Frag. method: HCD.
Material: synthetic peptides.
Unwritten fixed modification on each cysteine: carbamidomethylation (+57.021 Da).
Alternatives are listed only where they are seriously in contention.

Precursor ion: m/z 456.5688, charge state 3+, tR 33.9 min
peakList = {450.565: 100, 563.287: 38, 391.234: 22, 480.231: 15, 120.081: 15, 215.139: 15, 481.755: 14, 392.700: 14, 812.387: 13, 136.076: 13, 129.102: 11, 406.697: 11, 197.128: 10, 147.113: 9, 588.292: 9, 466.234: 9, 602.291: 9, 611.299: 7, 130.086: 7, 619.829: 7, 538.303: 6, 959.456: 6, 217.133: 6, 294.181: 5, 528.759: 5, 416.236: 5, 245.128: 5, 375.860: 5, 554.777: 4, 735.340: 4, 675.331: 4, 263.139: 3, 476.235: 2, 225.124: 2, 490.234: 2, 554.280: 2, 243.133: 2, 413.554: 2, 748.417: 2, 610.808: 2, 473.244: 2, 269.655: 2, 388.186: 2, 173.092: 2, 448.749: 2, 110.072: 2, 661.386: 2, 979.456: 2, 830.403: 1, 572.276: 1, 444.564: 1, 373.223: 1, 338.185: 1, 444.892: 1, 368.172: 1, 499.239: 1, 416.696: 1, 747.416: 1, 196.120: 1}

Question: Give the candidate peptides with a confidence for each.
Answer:
1. ELYMRHFPFK, 99%

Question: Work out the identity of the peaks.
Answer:
450.565  p-18(3+)
563.287  y8(2+)
391.234  y3
480.231  b7-18(2+)
120.081  immonium F
215.139  a2
481.755  y7(2+)
812.387  b6-18
136.076  immonium Y
129.102  y1-18
406.697  b6-18(2+)
147.113  y1
602.291  b9-18(2+)
611.299  b9(2+)
130.086  y1-17
619.829  y9(2+)
538.303  y4
959.456  b7-18
217.133  int(FP-28)
294.181  y2
528.759  b8-18(2+)
416.236  y6(2+)
245.128  int(FP)
375.860  y8(3+)
554.777  y8-17(2+)
675.331  b5-18
225.124  b2-18
243.133  b2
413.554  y9(3+)
473.244  y7-17(2+)
269.655  y4(2+)
388.186  b3-18
110.072  immonium H
830.403  b6
572.276  int(MRHF)
373.223  y3-18
338.185  y5(2+)
196.120  y3(2+)